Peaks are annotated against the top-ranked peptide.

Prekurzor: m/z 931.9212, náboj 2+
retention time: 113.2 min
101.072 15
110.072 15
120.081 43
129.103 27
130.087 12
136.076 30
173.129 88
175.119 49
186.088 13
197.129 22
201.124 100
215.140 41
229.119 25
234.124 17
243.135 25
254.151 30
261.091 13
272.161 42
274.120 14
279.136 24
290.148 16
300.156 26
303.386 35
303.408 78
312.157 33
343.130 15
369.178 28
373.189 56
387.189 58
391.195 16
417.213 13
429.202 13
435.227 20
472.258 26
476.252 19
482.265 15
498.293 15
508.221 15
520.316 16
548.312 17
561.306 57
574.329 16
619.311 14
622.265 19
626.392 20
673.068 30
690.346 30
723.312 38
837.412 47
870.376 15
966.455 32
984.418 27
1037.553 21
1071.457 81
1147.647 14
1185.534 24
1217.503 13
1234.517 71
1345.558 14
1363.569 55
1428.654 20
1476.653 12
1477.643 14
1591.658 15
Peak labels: y1 +R = 175.119, y2 +D = 290.148, y4 +SM = 508.221, y5 +N = 622.265, y6 +T = 723.312, y7 +F = 870.376, y8 +N = 984.418, y9 +S = 1071.457, y10 +Y = 1234.517, y11 +E = 1363.569, y12 +I = 1476.653, y13 +D = 1591.658, b2 +SI = 201.124, b3 +A = 272.161, b4 +D = 387.189, y10-NH3 = 1217.503, y11-H2O = 1345.558, b3-H2O = 254.151, b4-H2O = 369.178, b5-H2O = 482.265, a2 = 173.129, int(IE-CO) = 215.140, int(DI) = 229.119, int(IE) = 243.135, int(IAD) = 300.156, int(ADIE) = 429.202, F immonium = 120.081, Y immonium = 136.076
Shortlist:
* SIADIEYSNFTNSMDR | 99%
Mods: none
Theoretical neutral mass: 1861.8152 Da
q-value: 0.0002
Source protein: Small ribosomal subunit protein uS9m (mRpS9, Q8SXF0)
Residues: 211-226
Organism: Drosophila melanogaster
Neutral mass: 1861.828 Da

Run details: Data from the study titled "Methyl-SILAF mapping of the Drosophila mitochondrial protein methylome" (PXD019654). Source species: Drosophila melanogaster. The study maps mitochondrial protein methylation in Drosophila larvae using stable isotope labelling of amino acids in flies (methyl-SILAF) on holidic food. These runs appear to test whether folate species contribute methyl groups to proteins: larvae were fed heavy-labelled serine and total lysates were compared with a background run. Digestion was done with trypsin. The peptide ions were fragmented by HCD.